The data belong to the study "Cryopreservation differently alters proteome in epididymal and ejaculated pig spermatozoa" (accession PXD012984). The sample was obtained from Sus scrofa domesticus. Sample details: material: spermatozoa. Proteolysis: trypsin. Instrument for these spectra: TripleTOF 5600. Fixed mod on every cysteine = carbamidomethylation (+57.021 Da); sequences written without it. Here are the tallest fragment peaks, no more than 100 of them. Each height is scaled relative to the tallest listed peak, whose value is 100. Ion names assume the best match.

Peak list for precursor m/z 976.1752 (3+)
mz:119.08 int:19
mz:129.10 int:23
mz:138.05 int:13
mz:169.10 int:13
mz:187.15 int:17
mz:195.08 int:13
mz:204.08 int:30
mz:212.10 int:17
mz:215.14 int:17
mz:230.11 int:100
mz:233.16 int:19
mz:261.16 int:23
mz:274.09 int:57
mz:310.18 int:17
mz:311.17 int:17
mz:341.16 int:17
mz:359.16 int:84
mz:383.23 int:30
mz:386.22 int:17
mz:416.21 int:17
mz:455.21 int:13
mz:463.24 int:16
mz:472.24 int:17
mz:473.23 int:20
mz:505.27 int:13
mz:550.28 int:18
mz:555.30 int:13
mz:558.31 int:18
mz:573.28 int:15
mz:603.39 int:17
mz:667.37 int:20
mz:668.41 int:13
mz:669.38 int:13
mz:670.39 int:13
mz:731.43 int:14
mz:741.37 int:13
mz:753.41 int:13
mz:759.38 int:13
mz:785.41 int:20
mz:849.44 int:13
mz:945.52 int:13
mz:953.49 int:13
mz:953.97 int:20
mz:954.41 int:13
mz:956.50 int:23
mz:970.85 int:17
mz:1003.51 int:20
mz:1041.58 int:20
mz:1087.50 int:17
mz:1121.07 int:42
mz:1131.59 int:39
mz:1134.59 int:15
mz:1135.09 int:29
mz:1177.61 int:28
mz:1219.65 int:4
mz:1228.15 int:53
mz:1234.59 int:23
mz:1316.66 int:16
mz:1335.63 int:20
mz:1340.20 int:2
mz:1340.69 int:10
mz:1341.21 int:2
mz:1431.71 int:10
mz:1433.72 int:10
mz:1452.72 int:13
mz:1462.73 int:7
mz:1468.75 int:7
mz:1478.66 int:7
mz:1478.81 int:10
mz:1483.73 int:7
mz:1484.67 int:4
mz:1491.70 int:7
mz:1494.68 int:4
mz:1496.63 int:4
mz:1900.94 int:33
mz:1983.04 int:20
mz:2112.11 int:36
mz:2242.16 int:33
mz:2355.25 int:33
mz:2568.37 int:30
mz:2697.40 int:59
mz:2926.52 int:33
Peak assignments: y7 (731.43), y18 (1983.04), y19 (2112.11), y20^2 (1121.07), y21^2 (1177.61), y22^2 (1228.15), y23 (2568.37), y24 (2697.40), b2 (230.11), b3 (359.16), b4 (472.24), b5 (573.28), y1-H2O (129.10), y22-NH3^2 (1219.65), y24-H2O^2 (1340.20), y24-NH3^2 (1340.69), b4-NH3 (455.21), prec (2926.52)
Likeliest peptide: TQELTIEEALQEHSRPFSVEGLTLAK 0.90
Modifications: none; Precursor error: -1.6 ppm; Share of listed intensity explained: 35%; Neutral mass: 2925.504 Da; Stretches of unproven order: T1-Q2, A9-V19, E20-K26